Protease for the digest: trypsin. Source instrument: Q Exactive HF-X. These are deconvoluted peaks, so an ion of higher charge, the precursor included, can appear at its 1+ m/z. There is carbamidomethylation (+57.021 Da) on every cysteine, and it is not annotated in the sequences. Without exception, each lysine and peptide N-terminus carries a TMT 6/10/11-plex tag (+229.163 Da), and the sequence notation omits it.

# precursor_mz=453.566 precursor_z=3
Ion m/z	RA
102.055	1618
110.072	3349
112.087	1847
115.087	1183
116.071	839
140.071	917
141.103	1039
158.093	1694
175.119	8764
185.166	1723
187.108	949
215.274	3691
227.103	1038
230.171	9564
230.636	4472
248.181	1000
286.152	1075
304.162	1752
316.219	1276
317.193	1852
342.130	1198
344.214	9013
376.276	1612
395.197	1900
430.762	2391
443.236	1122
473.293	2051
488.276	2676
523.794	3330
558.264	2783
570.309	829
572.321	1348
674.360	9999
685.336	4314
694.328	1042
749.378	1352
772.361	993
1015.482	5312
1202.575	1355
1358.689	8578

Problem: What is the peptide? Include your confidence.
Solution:
  NPEDVDRER: 99%

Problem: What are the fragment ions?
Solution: 102.055 E immonium | 112.087 R-NH3 immonium | 158.093 y1-NH3 | 175.119 y1 | 227.103 internal PE | 230.171 cleaved tag | 230.636 y3²⁺ | 286.152 y2-H2O | 304.162 y2 | 316.219 a1 | 342.130 internal PED | 344.214 b1 | 395.197 y6²⁺ | 443.236 y3-NH3 | 558.264 y4-NH3 | 570.309 b3 | 674.360 y5 | 685.336 b4 | 772.361 y6-NH3 | 1015.482 y8 | 1358.689 precursor

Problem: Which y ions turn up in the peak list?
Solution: y1, y2, y3, y5, y6 and y8.